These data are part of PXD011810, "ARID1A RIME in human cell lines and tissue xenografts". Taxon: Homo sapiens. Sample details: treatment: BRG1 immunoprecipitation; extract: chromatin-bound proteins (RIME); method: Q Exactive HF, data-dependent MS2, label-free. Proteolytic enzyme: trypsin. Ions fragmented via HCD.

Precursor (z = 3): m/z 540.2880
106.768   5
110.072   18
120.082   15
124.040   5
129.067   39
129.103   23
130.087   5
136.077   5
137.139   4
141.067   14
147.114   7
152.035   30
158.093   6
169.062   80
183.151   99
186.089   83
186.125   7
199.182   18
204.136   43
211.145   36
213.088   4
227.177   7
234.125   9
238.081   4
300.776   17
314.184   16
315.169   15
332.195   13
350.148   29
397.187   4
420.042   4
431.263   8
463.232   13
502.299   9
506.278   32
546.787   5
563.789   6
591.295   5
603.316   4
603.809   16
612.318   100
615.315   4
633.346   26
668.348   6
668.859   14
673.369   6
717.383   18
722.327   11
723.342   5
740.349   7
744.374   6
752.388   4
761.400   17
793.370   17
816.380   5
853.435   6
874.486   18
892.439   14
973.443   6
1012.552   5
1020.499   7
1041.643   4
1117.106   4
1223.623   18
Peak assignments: imm. H (110.072), y1-H2O (129.103), y1-NH3 (130.087), y1 (147.114), a2 (158.093), b2-NH3 (169.062), internal PL-CO (183.151), b2 (186.089), y2-H2O (186.125), y2 (204.136), internal PL (211.145), internal PD (213.088), y3-H2O (314.184), y3-NH3 (315.169), y3 (332.195), internal PDH (350.148), y4 (431.263), internal LPDH (463.232), y5 (502.299), y9 2+ (506.278), y10 2+ (563.789), internal PDHLQ (591.295), y11-H2O 2+ (603.316), y11-NH3 2+ (603.809), y11 2+ (612.318), y6 (633.346), y12 2+ (668.859), internal PLPDHL (673.369), y13 2+ (717.383), y7-NH3 (744.374), y7 (761.400), y8 (874.486), y11 (1223.623)
Leading candidate: GQPLPDHLQMAVQGK - secure, 99%
Formula: C70H115N21O21S | Explained intensity: 73% | Bond coverage: 13 of 14 | Source protein: SWI/SNF-related matrix-associated actin-dependent regulator of chromatin subfamily A member 4 (SMARCA4, P51532) | Organism: Homo sapiens | Neutral mass: 1617.842 Da | Order not shown by the fragments: G1-Q2